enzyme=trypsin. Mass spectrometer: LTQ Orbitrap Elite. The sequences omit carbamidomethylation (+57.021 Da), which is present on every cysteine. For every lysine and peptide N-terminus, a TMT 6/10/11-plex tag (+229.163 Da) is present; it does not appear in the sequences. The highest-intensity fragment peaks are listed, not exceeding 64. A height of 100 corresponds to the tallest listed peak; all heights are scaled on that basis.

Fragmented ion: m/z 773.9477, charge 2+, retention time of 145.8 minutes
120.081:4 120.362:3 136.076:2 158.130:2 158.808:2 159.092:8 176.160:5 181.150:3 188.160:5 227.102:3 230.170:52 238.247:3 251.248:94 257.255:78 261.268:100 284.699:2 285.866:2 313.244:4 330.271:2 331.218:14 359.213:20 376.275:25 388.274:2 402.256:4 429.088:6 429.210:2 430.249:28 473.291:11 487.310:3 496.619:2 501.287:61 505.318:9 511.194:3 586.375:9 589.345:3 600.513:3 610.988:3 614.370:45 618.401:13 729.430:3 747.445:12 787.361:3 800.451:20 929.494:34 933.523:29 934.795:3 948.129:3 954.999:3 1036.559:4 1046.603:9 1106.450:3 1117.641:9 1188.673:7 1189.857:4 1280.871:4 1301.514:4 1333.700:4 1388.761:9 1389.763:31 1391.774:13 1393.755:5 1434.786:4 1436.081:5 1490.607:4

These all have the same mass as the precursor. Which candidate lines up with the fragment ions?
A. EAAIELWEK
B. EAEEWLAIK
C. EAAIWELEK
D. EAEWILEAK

C, namely EAAIWELEK. For the b and y ions, the match counts are 10 for A, 5 for B, 14 for C and 5 for D.

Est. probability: 99%
Ions assigned: [(159.092, "Imm-W"), (230.170, "tag ion"), (331.218, "a1+"), (359.213, "b1+"), (376.275, "y1+"), (402.256, "a2+"), (429.210, "int IWE"), (430.249, "b2+"), (473.291, "a3+"), (487.310, "y2-H2O+"), (501.287, "b3+"), (505.318, "y2+"), (586.375, "a4+"), (614.370, "b4+"), (618.401, "y3+"), (729.430, "y4-H2O+"), (747.445, "y4+"), (800.451, "b5+"), (929.494, "b6+"), (933.523, "y5+"), (1046.603, "y6+"), (1117.641, "y7+"), (1188.673, "y8+")]